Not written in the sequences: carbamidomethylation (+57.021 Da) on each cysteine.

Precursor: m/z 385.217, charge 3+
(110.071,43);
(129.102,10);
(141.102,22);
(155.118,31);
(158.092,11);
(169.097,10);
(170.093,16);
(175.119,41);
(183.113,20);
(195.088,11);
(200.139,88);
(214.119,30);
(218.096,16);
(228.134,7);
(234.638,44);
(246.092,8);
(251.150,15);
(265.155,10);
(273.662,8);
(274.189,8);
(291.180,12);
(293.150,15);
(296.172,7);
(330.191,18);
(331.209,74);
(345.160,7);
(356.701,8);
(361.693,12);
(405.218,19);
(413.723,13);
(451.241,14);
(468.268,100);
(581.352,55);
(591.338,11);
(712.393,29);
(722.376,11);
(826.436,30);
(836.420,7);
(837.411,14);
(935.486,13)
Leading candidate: NIVNMLHGVR isolated at M+1
Probability correct: 90%
Mods: none; Theoretical neutral mass: 1151.6233 Da; Intensity explained: 72%; Backbone bonds with an ion: 8 of 9; Observed mass: 1152.629 Da (M+1 peak); Order not shown by the fragments: N1-I2
Peak annotations:
m/z 175.119: y1
m/z 274.189: y2
m/z 331.209: y3
m/z 468.268: y4
m/z 234.638: y4++
m/z 581.352: y5
m/z 291.180: y5++
m/z 712.393: y6
m/z 356.701: y6++
m/z 826.436: y7
m/z 413.723: y7++
m/z 228.134: b2
m/z 158.092: y1-NH3
m/z 451.241: y4-NH3
m/z 200.139: a2
m/z 195.088: internal HG
m/z 214.119: internal VN
m/z 218.096: internal NM-CO
m/z 246.092: internal NM
m/z 251.150: internal LH
m/z 345.160: internal VNM
m/z 110.071: immonium H

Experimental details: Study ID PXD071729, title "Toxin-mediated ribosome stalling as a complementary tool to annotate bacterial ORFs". Biological source: Mycobacterium tuberculosis H37Rv. Digest: trypsin. The instrument in this experiment was Orbitrap Eclipse.